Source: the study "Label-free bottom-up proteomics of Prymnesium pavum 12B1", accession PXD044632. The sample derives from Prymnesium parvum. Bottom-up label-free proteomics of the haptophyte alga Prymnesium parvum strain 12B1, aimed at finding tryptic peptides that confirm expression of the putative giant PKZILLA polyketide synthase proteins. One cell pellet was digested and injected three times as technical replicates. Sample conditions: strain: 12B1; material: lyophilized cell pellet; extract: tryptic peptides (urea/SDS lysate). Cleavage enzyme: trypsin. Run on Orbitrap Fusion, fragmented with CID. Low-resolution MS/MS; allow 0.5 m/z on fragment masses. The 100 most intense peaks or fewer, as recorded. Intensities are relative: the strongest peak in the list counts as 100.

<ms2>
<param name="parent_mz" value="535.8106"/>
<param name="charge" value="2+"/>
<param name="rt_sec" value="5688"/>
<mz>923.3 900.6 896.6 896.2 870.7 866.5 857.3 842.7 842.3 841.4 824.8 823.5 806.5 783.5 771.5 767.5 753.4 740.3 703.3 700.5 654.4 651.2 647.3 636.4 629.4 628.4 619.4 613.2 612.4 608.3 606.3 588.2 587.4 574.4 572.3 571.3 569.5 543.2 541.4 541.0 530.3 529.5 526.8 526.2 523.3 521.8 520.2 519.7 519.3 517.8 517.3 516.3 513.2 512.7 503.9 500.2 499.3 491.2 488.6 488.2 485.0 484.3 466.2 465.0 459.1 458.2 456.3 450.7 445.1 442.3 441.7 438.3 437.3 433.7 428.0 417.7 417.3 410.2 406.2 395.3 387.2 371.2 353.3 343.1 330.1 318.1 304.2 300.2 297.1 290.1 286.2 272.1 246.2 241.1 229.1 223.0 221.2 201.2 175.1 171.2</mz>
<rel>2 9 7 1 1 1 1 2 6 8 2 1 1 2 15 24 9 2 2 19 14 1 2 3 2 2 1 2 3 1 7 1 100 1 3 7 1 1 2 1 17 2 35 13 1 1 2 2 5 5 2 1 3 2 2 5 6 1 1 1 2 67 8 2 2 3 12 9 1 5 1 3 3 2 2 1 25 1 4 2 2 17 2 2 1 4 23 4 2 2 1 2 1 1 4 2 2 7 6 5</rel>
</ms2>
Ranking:
1) GLEALGLLER - confident
Calculated mass: 1069.6132 Da
Precursor error: -6.1 ppm
Share of listed intensity explained: 69%
Bonds covered: 8 of 9
Order not fixed by the main ion series: G1-L2
Interpreted peaks:
171.2: b2
175.1: y1
300.2: b3
304.2: y2
371.2: b4
417.3: y3
450.7: y8²⁺
456.3: a5
466.2: b5-H2O
484.3: b5
526.8: parent-H2O²⁺
530.3: y4
587.4: y5
588.2: y5+i
636.4: b7-H2O
654.4: b7
700.5: y6
753.4: y7-H2O
767.5: b8
771.5: y7
896.6: b9
900.6: y8